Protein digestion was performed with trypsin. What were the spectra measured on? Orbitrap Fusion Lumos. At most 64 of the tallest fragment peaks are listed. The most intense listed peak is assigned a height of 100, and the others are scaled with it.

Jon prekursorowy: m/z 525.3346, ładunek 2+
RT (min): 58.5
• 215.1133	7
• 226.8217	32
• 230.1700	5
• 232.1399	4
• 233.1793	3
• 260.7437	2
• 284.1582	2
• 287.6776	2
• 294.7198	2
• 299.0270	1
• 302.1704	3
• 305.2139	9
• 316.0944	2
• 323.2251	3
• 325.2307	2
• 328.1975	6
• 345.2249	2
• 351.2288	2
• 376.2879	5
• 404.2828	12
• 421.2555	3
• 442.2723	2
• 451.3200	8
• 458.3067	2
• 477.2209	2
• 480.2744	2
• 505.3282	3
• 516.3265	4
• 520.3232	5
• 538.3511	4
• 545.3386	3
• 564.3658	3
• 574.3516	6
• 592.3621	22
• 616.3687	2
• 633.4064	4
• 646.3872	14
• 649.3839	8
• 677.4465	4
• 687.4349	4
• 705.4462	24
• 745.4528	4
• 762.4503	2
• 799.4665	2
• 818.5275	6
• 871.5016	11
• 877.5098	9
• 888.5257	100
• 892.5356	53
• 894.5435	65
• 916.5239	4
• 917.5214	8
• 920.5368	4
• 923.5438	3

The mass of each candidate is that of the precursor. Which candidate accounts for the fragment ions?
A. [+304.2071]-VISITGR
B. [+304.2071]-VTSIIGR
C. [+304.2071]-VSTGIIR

Answer B: [+304.2071]-VTSIIGR. b and y ions matched: 4 for A, 10 for B and 5 for C.

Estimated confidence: almost certain, 99%
Assigned peaks: 705.45 [b4]; 592.36 [b3]; 646.39 [y6]; 404.28 [b1]; 305.21 [cleaved tag]; 215.11 [y2-NH3]; 818.53 [b5]; 328.20 [y3-NH3]; 574.35 [b3-H2O]; 376.29 [a1]; 687.43 [b4-H2O]; 677.45 [a4]; 232.14 [y2]; 516.33 [precursor-H2O++]; 545.34 [y5]; 302.17 [internal TSI]; 505.33 [b2]; 564.37 [a3]; 458.31 [y4]; 284.16 [internal TSI-H2O]; 345.22 [y3]